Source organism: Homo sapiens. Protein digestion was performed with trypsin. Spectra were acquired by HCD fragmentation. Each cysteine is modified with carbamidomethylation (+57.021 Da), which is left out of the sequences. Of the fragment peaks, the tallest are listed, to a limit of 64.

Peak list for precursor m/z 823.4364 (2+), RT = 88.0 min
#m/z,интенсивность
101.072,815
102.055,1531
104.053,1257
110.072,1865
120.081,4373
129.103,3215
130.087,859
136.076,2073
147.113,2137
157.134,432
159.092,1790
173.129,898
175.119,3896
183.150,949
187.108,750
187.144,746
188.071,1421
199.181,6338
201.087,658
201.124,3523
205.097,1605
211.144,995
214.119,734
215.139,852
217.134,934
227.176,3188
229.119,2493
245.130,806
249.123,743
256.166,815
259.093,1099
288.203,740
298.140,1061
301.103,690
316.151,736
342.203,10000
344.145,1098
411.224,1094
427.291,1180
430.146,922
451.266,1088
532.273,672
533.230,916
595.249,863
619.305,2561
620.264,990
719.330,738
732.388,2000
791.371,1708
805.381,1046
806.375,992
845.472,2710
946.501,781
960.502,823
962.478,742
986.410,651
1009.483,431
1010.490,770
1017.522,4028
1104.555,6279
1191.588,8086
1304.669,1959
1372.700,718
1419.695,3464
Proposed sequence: LLDLSSGDLLSEVER
Chance of being right: 0.99
Formula: C70H120N18O27
Calculated monoisotopic mass: 1644.8570 Da
Precursor error: +0.7 ppm
From protein: Nck-associated protein 5 (NCKAP5, O14513)
Location: 275-289
Taxon: Homo sapiens
Observed mass: 1644.858 Da
Residues whose order the peaks leave open: E12-E14
Identified fragments: 102.055: E immonium, 173.129: internal-LS-CO, 175.119: y1, 199.181: a2, 201.124: internal-LS, 227.176: b2, 229.119: internal-LD, 298.140: internal-DLS-H2O, 316.151: internal-DLS, 342.203: b3, 532.273: y4, 619.305: y5, 732.388: y6, 845.472: y7, 960.502: y8, 1017.522: y9, 1104.555: y10, 1191.588: y11, 1304.669: y12, 1419.695: y13